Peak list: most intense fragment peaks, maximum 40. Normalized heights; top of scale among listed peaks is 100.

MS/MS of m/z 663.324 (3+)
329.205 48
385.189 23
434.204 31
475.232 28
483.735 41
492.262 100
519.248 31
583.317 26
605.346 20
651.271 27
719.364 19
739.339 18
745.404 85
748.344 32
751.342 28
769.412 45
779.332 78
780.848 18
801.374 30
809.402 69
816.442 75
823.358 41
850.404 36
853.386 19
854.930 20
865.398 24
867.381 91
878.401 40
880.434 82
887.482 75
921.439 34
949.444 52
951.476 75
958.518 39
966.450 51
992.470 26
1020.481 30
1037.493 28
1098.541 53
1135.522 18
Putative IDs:
  LTGITGGDQVAAAM(ox)GIYGPR + an aluminium ion in place of three protons (+23.958 Da) (site open), probability 40%
Observed mass: 1986.950 Da
Marked peaks: 475.232 -> y4-NH3+ | 492.262 -> y4+ | 605.346 -> y5+ | 745.404 -> y7-CH4SO+ | 809.402 -> y7+ | 816.442 -> y8-CH4SO+ | 850.404 -> y17-NH3++ | 867.381 -> b9+ | 878.401 -> y18-H2O++ | 880.434 -> y8+ | 887.482 -> y9-CH4SO+ | 951.476 -> y9+ | 958.518 -> y10-CH4SO+ | 966.450 -> b10+ | 1037.493 -> b11+

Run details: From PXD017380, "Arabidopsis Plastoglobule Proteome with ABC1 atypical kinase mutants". The biological material was derived from Arabidopsis thaliana. The sample: strain: Col-0; time: 2.5 weeks growth; medium: soil, 16 hour photoperiod. Enzyme used for proteolysis: trypsin. MS used: Q Exactive.